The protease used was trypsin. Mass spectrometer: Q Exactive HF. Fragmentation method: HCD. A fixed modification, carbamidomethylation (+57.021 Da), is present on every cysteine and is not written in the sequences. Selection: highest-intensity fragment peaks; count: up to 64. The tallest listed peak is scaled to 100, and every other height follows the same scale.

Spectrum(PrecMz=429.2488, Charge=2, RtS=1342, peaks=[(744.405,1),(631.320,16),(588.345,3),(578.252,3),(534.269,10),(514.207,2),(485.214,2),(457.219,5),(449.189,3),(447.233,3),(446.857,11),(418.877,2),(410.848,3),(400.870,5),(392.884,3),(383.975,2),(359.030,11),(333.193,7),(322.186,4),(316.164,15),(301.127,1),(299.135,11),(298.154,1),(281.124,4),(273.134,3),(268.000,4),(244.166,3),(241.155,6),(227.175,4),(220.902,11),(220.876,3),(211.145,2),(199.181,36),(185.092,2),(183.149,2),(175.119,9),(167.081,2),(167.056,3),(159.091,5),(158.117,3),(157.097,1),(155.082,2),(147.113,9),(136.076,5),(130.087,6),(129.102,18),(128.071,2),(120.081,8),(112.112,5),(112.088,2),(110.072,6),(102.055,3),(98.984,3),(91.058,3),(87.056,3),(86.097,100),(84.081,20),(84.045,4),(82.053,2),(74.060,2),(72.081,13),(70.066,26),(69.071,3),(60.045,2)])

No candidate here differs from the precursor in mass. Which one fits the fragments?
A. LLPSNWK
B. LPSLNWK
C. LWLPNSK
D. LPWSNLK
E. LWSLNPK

It is A, LLPSNWK.

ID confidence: confident
What each peak is: imm S (60.045), imm P (70.066), imm K-17 (84.081), imm L/I (86.097), imm N (87.056), y1-18 (129.102), y1-17 (130.087), y1 (147.113), internal PS-28 (157.097), imm W (159.091), internal PS-18 (167.081), internal LP-28 (183.149), internal PS (185.092), a2 (199.181), internal LP (211.145), b2 (227.175), internal PSN-18 (281.124), internal PSN (299.135), y5(2+) (316.164), y2 (333.193), y3 (447.233), internal PSNW (485.214), y4 (534.269), y5 (631.320), y6 (744.405)